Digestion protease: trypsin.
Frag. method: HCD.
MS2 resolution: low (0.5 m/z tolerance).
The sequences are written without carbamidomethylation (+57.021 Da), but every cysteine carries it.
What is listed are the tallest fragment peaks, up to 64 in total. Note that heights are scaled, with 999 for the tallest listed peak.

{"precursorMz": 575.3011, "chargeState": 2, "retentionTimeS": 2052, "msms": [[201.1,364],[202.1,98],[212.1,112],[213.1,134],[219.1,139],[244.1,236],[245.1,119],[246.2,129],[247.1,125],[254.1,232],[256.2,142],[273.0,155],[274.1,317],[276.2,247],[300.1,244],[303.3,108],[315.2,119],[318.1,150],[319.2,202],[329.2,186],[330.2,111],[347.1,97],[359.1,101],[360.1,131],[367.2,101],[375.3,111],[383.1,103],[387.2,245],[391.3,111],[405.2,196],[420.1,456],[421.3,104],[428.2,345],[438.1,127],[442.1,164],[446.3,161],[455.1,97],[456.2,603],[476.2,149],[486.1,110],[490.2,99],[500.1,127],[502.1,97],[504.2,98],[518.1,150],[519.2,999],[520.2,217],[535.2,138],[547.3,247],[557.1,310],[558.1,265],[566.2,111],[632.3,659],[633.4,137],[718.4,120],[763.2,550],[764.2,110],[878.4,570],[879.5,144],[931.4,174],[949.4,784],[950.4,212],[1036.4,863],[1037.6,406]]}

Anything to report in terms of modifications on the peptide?
The answer is no.

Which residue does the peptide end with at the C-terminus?
Arginine, written R.

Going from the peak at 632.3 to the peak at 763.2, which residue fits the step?
The match is methionine (M): gap 130.9, residue mass 131.0.

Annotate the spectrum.
y3 +GSR 319.2; y4 +T 420.1; y5 +V 519.2; y6 +I 632.3; y7 +M 763.2; y8 +D 878.4; y9 +A 949.4; y10 +S 1036.4; b2 +IS 201.1; b4 +AD 387.2; b5 +M 518.1; y9-H2O 931.4; b3-H2O 254.1; b5-H2O 500.1; a3 244.1; a4 359.1; a5 490.2; parent-H2O++ 566.2; y4 isotope 421.3; y5 isotope 520.2; y6 isotope 633.4; y7 isotope 764.2; y8 isotope 879.5; y9 isotope 950.4; y10 isotope 1037.6

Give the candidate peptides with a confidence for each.
ISADMIVTGSR
Probability: 0.99

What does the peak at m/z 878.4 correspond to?
m/z 878.4 is identified as y8, representing the last 8 residues (DMIVTGSR), charge 1+.

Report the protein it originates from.
Stress response protein NhaX (nhaX, O07552), residues 127 to 137.

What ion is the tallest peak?
mz=519.2; ion=y5; description=the last 5 residues (VTGSR), charge 1+